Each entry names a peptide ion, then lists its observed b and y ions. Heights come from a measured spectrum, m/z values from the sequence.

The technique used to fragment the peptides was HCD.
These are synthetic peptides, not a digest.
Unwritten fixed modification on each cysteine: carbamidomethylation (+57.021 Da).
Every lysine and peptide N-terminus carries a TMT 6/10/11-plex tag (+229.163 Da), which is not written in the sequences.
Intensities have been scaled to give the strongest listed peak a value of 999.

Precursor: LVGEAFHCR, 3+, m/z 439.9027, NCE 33
175.119 150 y1
236.608 789 y3(2+)
310.142 330 y4(2+)
335.150 529 y2
343.254 360 b1
345.661 210 y5(2+)
410.182 20 y6(2+)
438.693 50 y7(2+)
442.323 270 b2
472.209 999 y3
488.227 40 y8(2+)
492.279 20 b7(2+)
499.344 500 b3
619.277 370 y4
628.387 739 b4
690.314 170 y5
699.424 420 b5
819.357 10 y6
846.492 90 b6
876.378 50 y7
975.447 20 y8

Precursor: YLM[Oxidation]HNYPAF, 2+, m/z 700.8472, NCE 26
166.086 10 y1
237.123 40 y2
334.176 899 y3
393.234 20 b1
395.710 60 b4(2+)
452.731 679 b5(2+)
497.239 200 y4
506.318 50 b2
534.263 999 b6(2+)
582.789 140 b7(2+)
611.282 20 y5
618.308 340 b8(2+)
653.353 110 b3
748.341 30 y6
790.412 160 b4
904.455 310 b5
1067.518 769 b6

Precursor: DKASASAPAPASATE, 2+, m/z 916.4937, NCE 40
148.060 80 y1
249.108 260 y2
320.145 10 y3
345.197 100 b1
407.177 20 y4
545.319 999 b7(2+)
575.267 190 y6
593.845 280 b8(2+)
629.364 679 b9(2+)
677.890 40 b10(2+)
702.455 80 b2
713.409 70 b11(2+)
743.357 20 y8
756.925 20 b12(2+)
773.492 80 b3
860.524 90 b4
931.561 120 b5
1018.593 240 b6
1089.630 230 b7
1186.683 40 b8
1257.720 100 b9

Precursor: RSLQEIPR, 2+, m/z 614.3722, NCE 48
175.119 999 y1
272.172 709 y2
357.727 390 b4(2+)
385.256 380 y3
386.271 220 b1
422.248 839 b5(2+)
473.303 50 b2
478.790 40 b6(2+)
514.298 70 y4
527.316 30 b7(2+)
586.387 180 b3
642.357 70 y5
714.446 210 b4
755.441 70 y6
842.473 180 y7
843.489 529 b5
956.573 40 b6

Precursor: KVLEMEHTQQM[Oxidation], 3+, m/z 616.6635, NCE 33
166.053 280 y1
294.112 170 y2
294.218 90 b1(2+)
343.752 70 b2(2+)
400.294 70 b3(2+)
422.170 30 y3
464.815 180 b4(2+)
523.218 40 y4
530.335 150 b5(2+)
587.428 40 b1
594.857 999 b6(2+)
663.386 619 b7(2+)
713.910 320 b8(2+)
777.939 190 b9(2+)
841.969 30 b10(2+)
928.623 40 b4
1188.706 160 b6

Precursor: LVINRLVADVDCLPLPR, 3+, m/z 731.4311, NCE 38
175.119 110 y1
241.658 10 y4(2+)
272.172 170 y2
343.254 160 b1
385.256 20 y3
413.279 230 b5(2+)
442.323 220 b2
469.821 40 b6(2+)
482.309 260 y4
519.355 80 b7(2+)
554.874 80 b8(2+)
555.407 160 b3
595.393 70 y5
612.387 999 b9(2+)
661.922 100 b10(2+)
669.450 50 b4
719.435 889 b11(2+)
755.423 699 y6
762.422 30 y13(2+)
799.450 519 b12(2+)
819.443 30 y14(2+)
855.992 330 b13(2+)
870.450 160 y7
875.985 80 y15(2+)
904.519 80 b14(2+)
925.519 220 y16(2+)
961.061 100 b15(2+)
969.519 490 y8
1037.703 10 b7
1084.546 140 y9
1155.583 210 y10
1254.651 110 y11
1367.735 90 y12
1437.863 20 b11
1710.977 10 b13

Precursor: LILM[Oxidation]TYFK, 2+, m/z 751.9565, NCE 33
343.254 999 b1
376.276 360 y1
456.338 779 b2
523.344 250 y2
569.422 370 b3
686.407 220 y3
716.458 70 b4
787.455 160 y4
817.505 30 b5
934.491 50 y5
980.569 20 b6
1047.575 60 y6
1127.637 10 b7
1160.659 30 y7

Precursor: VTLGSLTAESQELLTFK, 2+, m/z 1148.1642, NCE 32
329.239 789 b1
376.276 829 y1
430.286 649 b2
523.344 689 y2
543.370 549 b3
600.392 390 b4
624.392 999 y3
687.424 589 b5
737.476 539 y4
800.508 519 b6
850.560 410 y5
901.556 549 b7
972.593 300 b8
979.603 260 y6
1101.635 609 b9
1107.661 180 y7
1188.667 190 b10
1194.693 509 y8
1316.726 170 b11
1323.736 320 y9
1394.773 350 y10
1445.769 420 b12
1495.821 380 y11
1558.853 310 b13
1608.905 140 y12
1671.937 240 b14
1695.937 110 y13
1752.958 300 y14
1772.984 100 b15
1866.042 110 y15
1920.053 20 b16
1967.090 200 y16

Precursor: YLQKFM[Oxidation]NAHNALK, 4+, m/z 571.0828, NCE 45
376.276 999 y1
393.234 320 b1
406.253 30 y5(2+)
489.360 539 y2
496.321 789 b4(2+)
506.318 290 b2
560.397 470 y3
569.855 460 b5(2+)
634.376 220 b3
643.373 110 b6(2+)
674.440 400 y4
700.394 140 b7(2+)
735.913 30 b8(2+)
811.499 70 y5

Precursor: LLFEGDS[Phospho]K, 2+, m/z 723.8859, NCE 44
343.254 999 b1
376.276 589 y1
456.338 579 b2
603.407 190 b3
732.449 180 b4
904.498 130 b6

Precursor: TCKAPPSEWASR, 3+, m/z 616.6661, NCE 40
175.119 999 y1
262.151 60 y2
331.218 769 b1
333.188 70 y3
424.757 340 b3(2+)
460.275 589 b4(2+)
465.227 50 y8(2+)
491.249 80 b2
508.802 100 b5(2+)
519.267 330 y4
557.328 100 b6(2+)
600.844 190 b7(2+)
648.310 40 y5
665.365 549 b8(2+)
679.375 50 y10(2+)
758.405 120 b9(2+)
759.390 110 y11(2+)
793.924 90 b10(2+)
832.395 320 y7
837.440 130 b11(2+)
848.506 100 b3
919.544 110 b4
929.448 729 y8
1000.485 200 y9